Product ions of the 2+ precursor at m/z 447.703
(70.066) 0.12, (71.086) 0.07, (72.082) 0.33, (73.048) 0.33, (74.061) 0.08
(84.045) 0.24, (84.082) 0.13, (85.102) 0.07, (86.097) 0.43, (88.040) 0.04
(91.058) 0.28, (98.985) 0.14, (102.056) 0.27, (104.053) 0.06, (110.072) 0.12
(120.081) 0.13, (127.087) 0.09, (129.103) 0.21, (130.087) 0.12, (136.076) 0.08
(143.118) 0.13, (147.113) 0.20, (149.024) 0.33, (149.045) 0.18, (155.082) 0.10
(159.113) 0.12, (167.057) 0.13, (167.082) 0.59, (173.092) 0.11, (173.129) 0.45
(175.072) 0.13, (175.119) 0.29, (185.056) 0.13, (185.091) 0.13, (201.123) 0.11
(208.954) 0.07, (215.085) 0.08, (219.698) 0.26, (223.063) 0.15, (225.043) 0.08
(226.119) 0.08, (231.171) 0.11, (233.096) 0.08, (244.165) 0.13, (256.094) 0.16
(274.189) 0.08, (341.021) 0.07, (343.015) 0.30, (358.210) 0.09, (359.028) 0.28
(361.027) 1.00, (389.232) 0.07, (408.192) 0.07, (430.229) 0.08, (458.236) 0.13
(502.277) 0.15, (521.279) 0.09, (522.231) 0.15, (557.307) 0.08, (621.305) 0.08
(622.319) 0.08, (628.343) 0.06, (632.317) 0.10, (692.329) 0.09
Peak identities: 72.082 [imm(V)], 84.045 [imm(E-H2O)], 88.040 [a1], 102.056 [imm(E)], 104.053 [imm(M)], 175.072 [a2], 175.119 [y1], 185.056 [b2-H2O], 256.094 [b3-H2O], 458.236 [y4-CH4SO], 522.231 [y4], 557.307 [y5-CH4SO], 621.305 [y5], 628.343 [y6-CH4SO], 692.329 [y6]
Rank 1: DSAVEAM(ox)R (confidence 0.90)
Chemical formula: C34H59N11O15S
Precursor neutral mass: 893.391 Da
Order not fixed by the main ion series: D1-S2, E5-M7

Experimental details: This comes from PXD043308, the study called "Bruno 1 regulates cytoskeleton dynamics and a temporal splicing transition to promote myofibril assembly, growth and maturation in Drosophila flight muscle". This one is from Drosophila melanogaster. Recorded for this sample: material: flight muscle. Enzyme used for proteolysis: trypsin. Spectra were recorded on Q Exactive HF using HCD fragmentation.